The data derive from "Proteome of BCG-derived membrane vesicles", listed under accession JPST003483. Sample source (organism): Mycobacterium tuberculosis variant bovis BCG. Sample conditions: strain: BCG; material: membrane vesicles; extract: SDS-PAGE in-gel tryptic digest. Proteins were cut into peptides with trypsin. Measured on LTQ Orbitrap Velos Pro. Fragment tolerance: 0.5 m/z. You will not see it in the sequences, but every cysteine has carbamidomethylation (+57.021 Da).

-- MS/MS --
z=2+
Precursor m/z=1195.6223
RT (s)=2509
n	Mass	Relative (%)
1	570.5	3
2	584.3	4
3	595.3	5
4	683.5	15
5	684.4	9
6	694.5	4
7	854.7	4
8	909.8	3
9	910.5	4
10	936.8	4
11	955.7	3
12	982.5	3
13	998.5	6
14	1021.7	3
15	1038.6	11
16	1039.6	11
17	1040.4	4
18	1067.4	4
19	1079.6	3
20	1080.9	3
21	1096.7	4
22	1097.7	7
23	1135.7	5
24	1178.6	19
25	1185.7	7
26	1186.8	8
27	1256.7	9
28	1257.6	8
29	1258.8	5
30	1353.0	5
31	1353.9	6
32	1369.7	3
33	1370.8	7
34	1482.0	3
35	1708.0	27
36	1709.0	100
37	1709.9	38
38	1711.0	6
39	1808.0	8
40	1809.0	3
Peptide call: AQAEALVPQLLAFGATDVYAADR (high)
Chemical formula: C107H168N28O34; Precursor error: +1.0 ppm; Matched intensity: 33%; Backbone bonds with an ion: 9 of 22; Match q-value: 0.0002; Protein match: 8-oxo-(d)GTP phosphatase (mutT1, P9WIY3); Organism: Mycobacterium tuberculosis; Measured neutral mass: 2389.230 Da; Order not shown by the fragments: A1-L6, P8-L10, G14-A15, T16-D17, Y19-R23
Ions assigned:
b6+: 584.3
y5+: 595.3
b7+: 683.5
b7+ 13C: 684.4
y6+: 694.5
y16++: 854.7
y8+: 910.5
b10+: 1021.7
y10+: 1038.6
y11+: 1185.7
precursor-H2O++: 1186.8
y12+: 1256.7
y12+ 13C: 1257.6
b13+: 1353.0
y13+: 1369.7
y16+: 1708.0